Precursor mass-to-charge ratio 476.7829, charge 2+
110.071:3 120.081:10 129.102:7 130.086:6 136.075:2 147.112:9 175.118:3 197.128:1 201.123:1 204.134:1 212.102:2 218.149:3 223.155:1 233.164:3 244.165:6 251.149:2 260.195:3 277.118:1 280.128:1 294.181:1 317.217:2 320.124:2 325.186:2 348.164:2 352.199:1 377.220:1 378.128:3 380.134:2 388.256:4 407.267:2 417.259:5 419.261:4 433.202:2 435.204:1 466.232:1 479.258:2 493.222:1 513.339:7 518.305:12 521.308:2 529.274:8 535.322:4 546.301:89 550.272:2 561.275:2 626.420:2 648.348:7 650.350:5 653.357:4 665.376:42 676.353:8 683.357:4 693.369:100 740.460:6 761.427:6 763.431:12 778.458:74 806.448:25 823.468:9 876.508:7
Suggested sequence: RLFEFLK, probability 0.85
Modifications: none | Elemental formula: C47H73N11O10 | Monoisotopic mass: 951.5542 Da | Precursor mass error: -3.1 ppm | Intensity explained: 73% | Backbone bonds with an ion: 4 of 6 | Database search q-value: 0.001 | Neutral mass: 951.551 Da | Residues the ladder does not order: R1-F3
Annotation: 120.081 = immonium F | 129.102 = y1-H2O | 130.086 = y1-NH3 | 147.112 = y1 | 260.195 = y2 | 277.118 = int. FE | 407.267 = y3 | 417.259 = b3 | 518.305 = a4 | 529.274 = b4-NH3 | 546.301 = b4 | 665.376 = a5 | 693.369 = b5 | 778.458 = a6 | 806.448 = b6
Looks chimeric with: ANQVHIIDFGLAK, 3+, precursor 475.93. Ions: 218.149 = y2 | 388.256 = y4 | 535.322 = y5 | 550.272 = b5 | 650.350 = y6 | 763.431 = y7

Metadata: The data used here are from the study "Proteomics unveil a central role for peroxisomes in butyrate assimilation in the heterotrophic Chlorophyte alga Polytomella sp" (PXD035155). Species: Polytomella sp. SAG 198.80. Sample details: strain: SAG 198.80; material: cells; medium: HBP medium with butyrate (1 gC/L); time: exponential growth phase. The protease here was trypsin. MS instrument: Q Exactive HF.